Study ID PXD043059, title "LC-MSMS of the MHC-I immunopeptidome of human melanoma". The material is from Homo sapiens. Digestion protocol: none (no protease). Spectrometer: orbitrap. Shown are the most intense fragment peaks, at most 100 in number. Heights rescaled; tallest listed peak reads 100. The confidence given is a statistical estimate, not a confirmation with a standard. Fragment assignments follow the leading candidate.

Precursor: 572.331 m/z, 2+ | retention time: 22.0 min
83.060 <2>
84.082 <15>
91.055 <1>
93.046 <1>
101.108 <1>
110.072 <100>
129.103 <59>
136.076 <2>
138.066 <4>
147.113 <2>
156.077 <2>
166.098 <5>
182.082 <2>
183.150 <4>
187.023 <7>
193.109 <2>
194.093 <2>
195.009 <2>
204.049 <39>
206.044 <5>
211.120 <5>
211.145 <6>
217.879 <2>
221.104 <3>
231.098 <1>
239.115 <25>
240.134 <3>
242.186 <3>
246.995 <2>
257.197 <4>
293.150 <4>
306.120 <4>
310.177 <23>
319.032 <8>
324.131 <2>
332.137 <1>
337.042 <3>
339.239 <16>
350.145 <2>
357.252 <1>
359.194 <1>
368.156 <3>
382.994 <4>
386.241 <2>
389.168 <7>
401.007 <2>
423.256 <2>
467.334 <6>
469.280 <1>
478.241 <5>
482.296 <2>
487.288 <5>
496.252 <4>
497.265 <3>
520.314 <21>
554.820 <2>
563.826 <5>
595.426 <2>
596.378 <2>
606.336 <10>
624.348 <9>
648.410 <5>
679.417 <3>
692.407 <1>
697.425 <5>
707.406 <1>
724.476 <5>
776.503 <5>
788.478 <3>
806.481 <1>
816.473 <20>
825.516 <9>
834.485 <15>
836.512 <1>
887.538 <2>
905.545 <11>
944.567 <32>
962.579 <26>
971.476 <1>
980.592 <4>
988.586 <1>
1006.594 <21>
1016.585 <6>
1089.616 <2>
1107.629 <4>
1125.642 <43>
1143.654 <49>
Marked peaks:
182.082,y1 +Y
310.177,y2 +K
423.256,y3 +L
520.314,y4 +P
648.410,y5 +K
776.503,y6 +K
905.545,y7 +E
1006.594,y8 +T
239.115,b2 +HT
368.156,b3 +E
496.252,b4 +K
624.348,b5 +K
834.485,b7 +PL
962.579,b8 +K
293.150,y2-NH3
887.538,y7-H2O
988.586,y8-H2O
221.104,b2-H2O
350.145,b3-H2O
478.241,b4-H2O
606.336,b5-H2O
816.473,b7-H2O
944.567,b8-H2O
211.120,a2
1143.654,p
183.150,internal-PL-CO
211.145,internal-PL
231.098,internal-TE
242.186,internal-LK
257.197,internal-KK
339.239,internal-KPL
359.194,internal-TEK
386.241,internal-EKK
467.334,internal-KKPL
487.288,internal-TEKK
84.082,immonium K-NH3
101.108,immonium K
110.072,immonium H
136.076,immonium Y
Potential peptides:
#1 HTEKKPLKY, probability 99%
Modified residues: none
Calculated monoisotopic mass: 1142.6448 Da
Cleavages seen: 8 of 8
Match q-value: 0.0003
Species: Homo sapiens
Residues whose order the peaks leave open: none